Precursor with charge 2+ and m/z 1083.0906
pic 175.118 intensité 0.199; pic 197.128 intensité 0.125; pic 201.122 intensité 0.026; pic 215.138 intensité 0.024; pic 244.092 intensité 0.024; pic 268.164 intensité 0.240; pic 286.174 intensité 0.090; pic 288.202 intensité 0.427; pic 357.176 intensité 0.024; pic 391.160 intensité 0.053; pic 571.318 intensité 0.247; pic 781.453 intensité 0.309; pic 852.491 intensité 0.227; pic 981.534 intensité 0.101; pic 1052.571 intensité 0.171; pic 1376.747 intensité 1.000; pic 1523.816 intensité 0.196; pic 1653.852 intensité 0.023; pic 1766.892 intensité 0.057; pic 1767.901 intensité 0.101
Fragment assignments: 175.118: y1+ +R, 288.202: y2+ +L, 571.318: y5+ +PAD, 781.453: y7+ +PL, 852.491: y8+ +A, 981.534: y9+ +E, 1052.571: y10+ +A, 1376.747: y13+ +PNL, 1523.816: y14+ +F, 1766.892: y16+ +NE, 215.138: b2+ +IT, 286.174: b3+ +A, 197.128: b2-H2O+, 268.164: b3-H2O+, 244.092: int(NE), 357.176: int(INE), 391.160: int(NEF), 1767.901: y16+ iso1
Sequence: ITAINEFPNLAEAPLPADLR (strong)
Modifications: none
Calculated mass: 2164.1528 Da
Explained intensity: 99%
Bonds covered: 12 of 19
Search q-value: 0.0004
Neutral mass: 2164.167 Da
Order taken from the database: I1-T2, N5-E6, P8-L10, P14-L15, P16-D18

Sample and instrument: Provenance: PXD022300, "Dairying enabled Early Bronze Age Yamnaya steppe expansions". The sample: organism: Homo sapiens; material: dental calculus (ancient). Digest: trypsin. Data were collected on Q Exactive HF.